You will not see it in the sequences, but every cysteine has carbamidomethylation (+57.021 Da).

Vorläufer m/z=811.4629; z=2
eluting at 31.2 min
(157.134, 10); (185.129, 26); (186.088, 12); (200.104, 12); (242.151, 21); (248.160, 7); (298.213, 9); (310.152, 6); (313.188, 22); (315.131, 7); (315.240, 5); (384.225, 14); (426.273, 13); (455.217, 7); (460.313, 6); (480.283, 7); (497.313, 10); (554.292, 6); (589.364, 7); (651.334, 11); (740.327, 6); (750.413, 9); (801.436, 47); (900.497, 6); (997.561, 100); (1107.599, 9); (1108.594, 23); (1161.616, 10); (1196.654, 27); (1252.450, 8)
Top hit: LALQAQPVPDELVTK (prob. 99%)
Modifications: none
Error: +1.6 ppm
Intensity explained: 85%
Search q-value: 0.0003
Neutral mass: 1620.911 Da
Order not fixed by the main ion series: L1-A2, P9-D10, L12-V13, T14-K15
Matched peaks:
248.160: y2
460.313: y4
589.364: y5
801.436: y7
900.497: y8
997.561: y9
1196.654: y11
185.129: b2
298.213: b3
426.273: b4
497.313: b5
1107.599: y10-H2O
1108.594: y10-NH3
480.283: b5-NH3
157.134: a2
200.104: int(QA)
242.151: int(LQ)
313.188: int(ALQ)
384.225: int(ALQA)
455.217: int(PDEL)
651.334: int(PVPDEL)

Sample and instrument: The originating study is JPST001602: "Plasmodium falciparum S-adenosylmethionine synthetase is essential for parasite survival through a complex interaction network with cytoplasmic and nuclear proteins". Recorded for this sample: organism: Plasmodium falciparum; strain: NF54; extract: streptavidin pull-down of biotinylated proteins; method: nanoLC-MS/MS Orbitrap Exploris 480 DDA positive mode. Digested with trypsin. Fragmentation: HCD.